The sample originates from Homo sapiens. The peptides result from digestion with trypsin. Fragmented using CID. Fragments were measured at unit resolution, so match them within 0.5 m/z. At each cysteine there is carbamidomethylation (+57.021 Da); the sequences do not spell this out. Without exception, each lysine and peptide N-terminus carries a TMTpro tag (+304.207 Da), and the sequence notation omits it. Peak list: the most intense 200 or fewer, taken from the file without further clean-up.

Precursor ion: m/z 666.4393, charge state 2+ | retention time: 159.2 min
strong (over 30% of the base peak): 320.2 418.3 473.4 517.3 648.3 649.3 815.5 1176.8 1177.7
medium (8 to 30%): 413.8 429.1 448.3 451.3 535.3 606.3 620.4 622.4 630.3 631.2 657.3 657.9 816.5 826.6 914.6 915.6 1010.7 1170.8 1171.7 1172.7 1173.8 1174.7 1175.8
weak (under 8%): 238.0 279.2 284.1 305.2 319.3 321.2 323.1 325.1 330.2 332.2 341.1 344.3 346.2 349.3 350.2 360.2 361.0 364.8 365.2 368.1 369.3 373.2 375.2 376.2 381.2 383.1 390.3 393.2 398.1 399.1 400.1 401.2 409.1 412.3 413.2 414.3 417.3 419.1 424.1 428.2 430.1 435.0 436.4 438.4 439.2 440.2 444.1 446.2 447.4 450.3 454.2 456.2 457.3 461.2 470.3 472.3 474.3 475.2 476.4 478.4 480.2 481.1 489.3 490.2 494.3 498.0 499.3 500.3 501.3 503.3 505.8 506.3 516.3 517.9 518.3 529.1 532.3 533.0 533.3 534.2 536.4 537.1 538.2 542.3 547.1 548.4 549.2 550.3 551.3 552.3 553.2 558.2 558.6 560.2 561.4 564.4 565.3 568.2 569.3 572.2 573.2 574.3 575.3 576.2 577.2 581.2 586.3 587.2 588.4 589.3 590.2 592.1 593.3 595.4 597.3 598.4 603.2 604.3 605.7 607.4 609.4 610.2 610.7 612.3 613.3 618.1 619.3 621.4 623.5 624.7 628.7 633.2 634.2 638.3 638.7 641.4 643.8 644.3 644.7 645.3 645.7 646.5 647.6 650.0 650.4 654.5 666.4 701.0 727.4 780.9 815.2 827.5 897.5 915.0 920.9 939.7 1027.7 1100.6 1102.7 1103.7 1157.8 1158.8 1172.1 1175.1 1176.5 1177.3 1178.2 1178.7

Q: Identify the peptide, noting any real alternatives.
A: LVPLVIAFR, high, 99%

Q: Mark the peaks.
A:
390.3	a1
393.2	y3
418.3	b1
419.1	b1 13C
499.3	b2-H2O
506.3	y4
517.3	b2
657.3	precursor-H2O^2+
815.5	y7
816.5	y7 13C
826.6	b5
827.5	b5 13C
914.6	y8
939.7	b6
1010.7	b7
1157.8	b8
1158.8	b8 13C

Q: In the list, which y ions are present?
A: y3, y4, y7 and y8.